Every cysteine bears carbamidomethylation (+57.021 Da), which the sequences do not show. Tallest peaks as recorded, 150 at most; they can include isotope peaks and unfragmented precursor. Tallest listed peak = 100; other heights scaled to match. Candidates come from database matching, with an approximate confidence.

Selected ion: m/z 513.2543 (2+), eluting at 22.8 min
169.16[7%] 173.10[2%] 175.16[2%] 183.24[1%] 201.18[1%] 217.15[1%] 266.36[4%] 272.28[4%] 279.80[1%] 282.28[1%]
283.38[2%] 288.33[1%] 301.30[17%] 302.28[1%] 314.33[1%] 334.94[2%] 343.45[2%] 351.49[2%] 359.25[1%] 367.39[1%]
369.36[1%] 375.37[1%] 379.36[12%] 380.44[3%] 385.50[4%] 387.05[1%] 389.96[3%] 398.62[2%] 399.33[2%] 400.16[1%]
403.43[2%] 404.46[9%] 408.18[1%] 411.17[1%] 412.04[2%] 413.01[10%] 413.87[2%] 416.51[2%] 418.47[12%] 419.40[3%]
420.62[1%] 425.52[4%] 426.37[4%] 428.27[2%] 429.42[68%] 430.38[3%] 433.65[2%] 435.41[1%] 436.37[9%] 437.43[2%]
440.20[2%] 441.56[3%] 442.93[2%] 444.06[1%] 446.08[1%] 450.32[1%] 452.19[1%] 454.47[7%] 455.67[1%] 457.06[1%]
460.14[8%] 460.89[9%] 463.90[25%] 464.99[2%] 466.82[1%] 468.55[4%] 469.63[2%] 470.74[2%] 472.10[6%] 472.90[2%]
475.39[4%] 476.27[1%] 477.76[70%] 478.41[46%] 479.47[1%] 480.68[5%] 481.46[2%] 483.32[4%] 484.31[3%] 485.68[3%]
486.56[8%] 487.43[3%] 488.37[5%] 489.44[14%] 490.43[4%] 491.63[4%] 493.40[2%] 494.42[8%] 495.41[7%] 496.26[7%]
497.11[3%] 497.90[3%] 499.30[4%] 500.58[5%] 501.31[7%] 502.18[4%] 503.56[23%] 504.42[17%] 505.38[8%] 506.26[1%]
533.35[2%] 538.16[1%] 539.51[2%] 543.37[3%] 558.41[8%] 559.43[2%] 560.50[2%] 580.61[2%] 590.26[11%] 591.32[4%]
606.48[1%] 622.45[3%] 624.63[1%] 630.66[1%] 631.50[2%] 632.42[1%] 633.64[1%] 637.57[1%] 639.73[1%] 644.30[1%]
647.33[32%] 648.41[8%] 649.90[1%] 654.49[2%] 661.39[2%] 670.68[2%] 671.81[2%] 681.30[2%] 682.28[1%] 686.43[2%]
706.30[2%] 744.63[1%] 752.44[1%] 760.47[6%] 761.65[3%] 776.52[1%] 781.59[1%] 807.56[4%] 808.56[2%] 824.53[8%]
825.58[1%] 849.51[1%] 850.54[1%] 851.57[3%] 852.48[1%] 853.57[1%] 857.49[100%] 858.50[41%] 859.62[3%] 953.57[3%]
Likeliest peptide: APPLGGENDR, very strong, 99%
Molecular formula: C42H68N14O16; Precursor mass error: +0.3 ppm; From protein: Nitric oxide synthase 1 (Nos1, Q9Z0J4); Location: 246-255; Protein's organism: Mus musculus
Peak labels:
404.46 y3
533.35 y4
590.26 y5
647.33 y6
760.47 y7
857.49 y8
429.42 y8++
477.76 y9++
169.16 b2
266.36 b3
379.36 b4
436.37 b5
493.40 b6
622.45 b7
851.57 b9
418.47 b5-H2O
475.39 b6-H2O
380.44 b4 isotope
419.40 b5-H2O isotope
437.43 b5 isotope
476.27 b6-H2O isotope
591.32 y5 isotope
648.41 y6 isotope
761.65 y7 isotope
852.48 b9 isotope
858.50 y8 isotope

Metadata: Sampled organism(s): Mus musculus. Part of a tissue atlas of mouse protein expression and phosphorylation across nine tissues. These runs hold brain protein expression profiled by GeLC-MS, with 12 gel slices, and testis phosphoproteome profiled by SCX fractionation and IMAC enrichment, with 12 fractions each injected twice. The digesting enzyme was trypsin. Instrument = LTQ Orbitrap; fragmentation = CID. Fragment masses are of low resolution, good to about 0.5 m/z.